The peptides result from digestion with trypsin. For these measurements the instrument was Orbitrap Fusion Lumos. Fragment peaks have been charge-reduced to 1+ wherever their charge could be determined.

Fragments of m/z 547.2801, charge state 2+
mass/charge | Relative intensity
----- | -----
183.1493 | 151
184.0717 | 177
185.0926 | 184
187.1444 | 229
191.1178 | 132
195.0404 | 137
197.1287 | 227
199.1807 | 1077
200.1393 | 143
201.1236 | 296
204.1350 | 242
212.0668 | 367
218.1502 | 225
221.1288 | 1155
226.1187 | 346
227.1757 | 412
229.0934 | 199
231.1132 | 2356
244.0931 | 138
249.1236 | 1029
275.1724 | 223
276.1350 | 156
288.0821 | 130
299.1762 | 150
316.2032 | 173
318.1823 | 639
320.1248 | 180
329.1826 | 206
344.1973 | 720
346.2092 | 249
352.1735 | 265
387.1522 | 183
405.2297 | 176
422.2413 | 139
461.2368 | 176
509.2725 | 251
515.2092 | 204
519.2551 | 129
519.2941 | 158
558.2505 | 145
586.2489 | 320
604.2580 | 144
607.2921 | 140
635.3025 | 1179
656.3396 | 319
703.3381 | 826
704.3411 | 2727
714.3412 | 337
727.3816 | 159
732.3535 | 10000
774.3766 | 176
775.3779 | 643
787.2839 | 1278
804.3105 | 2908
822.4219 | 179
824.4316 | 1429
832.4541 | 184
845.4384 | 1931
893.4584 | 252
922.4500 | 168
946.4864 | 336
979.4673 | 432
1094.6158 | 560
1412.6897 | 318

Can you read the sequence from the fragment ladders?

The precursor m/z of 547.2801 at charge 2+ translates to a neutral mass of 1092.546 Da.

Starting from water plus a proton (19.018), the y series reads from the C-terminus:
y2 218.1502: +199.1324 = tentatively A + K, order unknown
y3 346.2092: +128.0590 = Q
y4 461.2368: +115.0276 = D
y6 635.3025: +174.0657 = tentatively A + C, or S + S, order unknown
y7 732.3535: +97.0510 = P
y8 845.4384: +113.0849 = L/I
y9 946.4864: +101.0480 = T
From the end of the y ladder to the whole peptide (MH+): 147.07 = F

Reading, N- to C-terminus: FTLP[174.0657 Da]DQ[199.1324 Da] (unresolved stretches are given as masses). Read L as L or I.

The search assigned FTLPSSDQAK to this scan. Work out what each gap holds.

SS weighs 174.064, for the gap of 174.0657.
AK weighs 199.132, for the gap of 199.1324.
Total: 1092.545 Da calculated, 1092.546 Da from the precursor.

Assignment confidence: 99%
What each peak is:
- 185.0926: internal-PS
- 200.1393: y2-H2O
- 201.1236: y2-NH3
- 218.1502: y2
- 221.1288: a2
- 231.1132: b2-H2O
- 244.0931: internal-DQ
- 249.1236: b2
- 329.1826: y3-NH3
- 344.1973: b3-H2O
- 346.2092: y3
- 387.1522: internal-PSSD
- 461.2368: y4
- 515.2092: internal-PSSDQ
- 586.2489: internal-PSSDQA
- 635.3025: y6
- 714.3412: y7-H2O
- 732.3535: y7
- 845.4384: y8
- 946.4864: y9